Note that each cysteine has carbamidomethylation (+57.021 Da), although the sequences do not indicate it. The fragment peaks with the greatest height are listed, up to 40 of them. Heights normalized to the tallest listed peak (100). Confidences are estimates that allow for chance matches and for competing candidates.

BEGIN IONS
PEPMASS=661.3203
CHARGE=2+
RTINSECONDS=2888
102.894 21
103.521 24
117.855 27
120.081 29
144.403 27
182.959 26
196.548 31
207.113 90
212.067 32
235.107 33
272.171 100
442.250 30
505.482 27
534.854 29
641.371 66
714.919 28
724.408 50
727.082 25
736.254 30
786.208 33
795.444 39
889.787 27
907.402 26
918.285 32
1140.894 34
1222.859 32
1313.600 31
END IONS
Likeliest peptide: SFNNAM[Oxidation]GVNVPR 90%
PTMs: oxidation on M6
Chemical formula: C55H88N18O18S
Error: +1.2 ppm
Protein match: UTP--glucose-1-phosphate uridylyltransferase (UGP2, A0A671WT44)
Protein's organism: Sparus aurata
Residues whose order the peaks leave open: S1-F2, N3-M6, G7-V10, P11-R12
Explained peaks:
m/z 120.081: imm(F)
m/z 207.113: a2
m/z 235.107: b2
m/z 272.171: y2
m/z 641.371: y6
m/z 724.408: y7-CH4SO
m/z 795.444: y8-CH4SO

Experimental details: Origin (species): Sparus aurata. Enzymatic digestion was performed using trypsin. Tandem mass spectra were obtained on Q Exactive.